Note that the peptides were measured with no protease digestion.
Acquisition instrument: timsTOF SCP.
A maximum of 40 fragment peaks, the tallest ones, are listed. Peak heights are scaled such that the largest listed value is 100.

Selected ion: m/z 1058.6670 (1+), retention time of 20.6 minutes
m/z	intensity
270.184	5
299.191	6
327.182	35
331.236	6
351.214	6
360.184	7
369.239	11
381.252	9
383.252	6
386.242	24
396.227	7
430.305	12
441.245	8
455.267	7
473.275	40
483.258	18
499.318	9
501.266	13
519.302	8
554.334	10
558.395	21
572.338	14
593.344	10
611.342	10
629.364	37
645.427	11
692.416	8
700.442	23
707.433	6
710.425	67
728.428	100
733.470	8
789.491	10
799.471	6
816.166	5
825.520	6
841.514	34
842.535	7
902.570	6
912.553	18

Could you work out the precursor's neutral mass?
1057.660 Da, the result of (m/z minus 1.00728) times 1.

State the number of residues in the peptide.
A total of 11 residues.

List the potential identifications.
GVLGSSKVLAK
Certainty: firm, 99%
Other contenders: n/a

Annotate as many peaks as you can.
270.184 (b3), 331.236 (y3), 360.184 (int. GSSK), 396.227 (b5-H2O), 430.305 (y4), 473.275 (a6), 483.258 (b6-H2O), 501.266 (b6), 558.395 (y5), 611.342 (b7-H2O), 629.364 (b7), 645.427 (y6), 700.442 (a8), 710.425 (b8-H2O), 728.428 (b8), 789.491 (y8), 841.514 (b9), 902.570 (y9), 912.553 (b10)

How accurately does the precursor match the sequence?
Compared with the calculated m/z (1058.6568), the error amounts to +9.6 ppm.